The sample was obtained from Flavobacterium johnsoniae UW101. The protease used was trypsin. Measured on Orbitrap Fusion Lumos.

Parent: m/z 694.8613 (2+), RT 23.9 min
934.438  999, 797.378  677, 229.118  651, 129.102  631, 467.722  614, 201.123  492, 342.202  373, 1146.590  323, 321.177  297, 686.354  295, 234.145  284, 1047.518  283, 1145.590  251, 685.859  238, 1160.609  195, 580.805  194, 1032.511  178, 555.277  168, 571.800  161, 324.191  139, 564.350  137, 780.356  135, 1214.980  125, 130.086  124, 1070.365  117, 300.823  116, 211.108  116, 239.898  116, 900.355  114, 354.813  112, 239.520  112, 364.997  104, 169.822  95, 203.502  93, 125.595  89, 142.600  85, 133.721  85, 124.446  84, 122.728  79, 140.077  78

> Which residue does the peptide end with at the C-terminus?
K, lysine.

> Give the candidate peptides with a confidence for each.
EVLLHNQSFSSK [very strong, 99%]

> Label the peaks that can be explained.
y_8 934.438 | y_7 797.378 | b_2 229.118 | y_1-18 129.102 | y_8(2+) 467.722 | a_2 201.123 | b_3 342.202 | y_3 321.177 | p-17(2+) 686.354 | y_2 234.145 | y_9 1047.518 | p-18(2+) 685.859 | y_10 1160.609 | y_10(2+) 580.805 | y_5 555.277 | y_10-18(2+) 571.800 | b_3-18 324.191 | y_7-17 780.356 | y_1-17 130.086 | b_2-18 211.108

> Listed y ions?
y2, y3, y5, y7, y8, y9 and y10.

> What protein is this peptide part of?
Chitinase ChiA (chiA, A5FB63), residues 1543 to 1554.